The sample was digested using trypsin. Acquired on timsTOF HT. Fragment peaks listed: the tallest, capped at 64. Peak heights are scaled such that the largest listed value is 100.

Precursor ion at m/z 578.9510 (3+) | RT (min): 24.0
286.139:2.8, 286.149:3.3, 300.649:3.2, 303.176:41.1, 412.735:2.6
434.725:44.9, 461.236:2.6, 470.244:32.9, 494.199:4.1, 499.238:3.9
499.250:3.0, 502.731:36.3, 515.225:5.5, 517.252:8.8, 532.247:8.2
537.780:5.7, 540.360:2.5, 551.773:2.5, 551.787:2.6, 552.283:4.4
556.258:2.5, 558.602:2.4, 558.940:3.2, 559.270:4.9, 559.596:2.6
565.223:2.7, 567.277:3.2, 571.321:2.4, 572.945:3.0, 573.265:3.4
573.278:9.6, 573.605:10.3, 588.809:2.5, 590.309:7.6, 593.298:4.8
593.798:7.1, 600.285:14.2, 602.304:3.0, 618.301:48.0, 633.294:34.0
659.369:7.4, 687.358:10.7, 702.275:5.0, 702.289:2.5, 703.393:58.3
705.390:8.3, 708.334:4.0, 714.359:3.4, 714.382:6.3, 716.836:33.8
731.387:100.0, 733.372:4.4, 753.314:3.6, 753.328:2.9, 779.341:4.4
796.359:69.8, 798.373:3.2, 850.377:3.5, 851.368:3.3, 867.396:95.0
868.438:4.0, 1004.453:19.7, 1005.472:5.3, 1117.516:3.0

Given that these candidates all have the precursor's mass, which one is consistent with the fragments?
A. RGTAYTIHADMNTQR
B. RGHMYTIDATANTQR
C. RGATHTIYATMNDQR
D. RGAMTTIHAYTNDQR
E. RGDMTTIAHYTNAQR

Answer: D, RGAMTTIHAYTNDQR.

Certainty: 0.99
Assignments:
y(2)-NH3 286.149
b(6)-H2O^2 300.649
y(2) 303.176
b(8)^2 434.725
b(9)-H2O^2 461.236
b(9)^2 470.244
b(5)-H2O 499.250
y(8)^2 502.731
y(4)-NH3 515.225
b(5) 517.252
y(4) 532.247
b(10)^2 551.773
y(9)^2 559.270
precursor-H2O^3 572.945
precursor-NH3^3 573.278
a(6) 590.309
b(11)-H2O^2 593.298
b(6)-H2O 600.285
b(11)^2 602.304
b(6) 618.301
y(5) 633.294
a(7) 703.393
b(7)-NH3 714.359
b(13)^2 716.836
b(7) 731.387
y(6)-NH3 779.341
y(6) 796.359
y(7)-NH3 850.377
y(7) 867.396
b(8) 868.438
y(8) 1004.453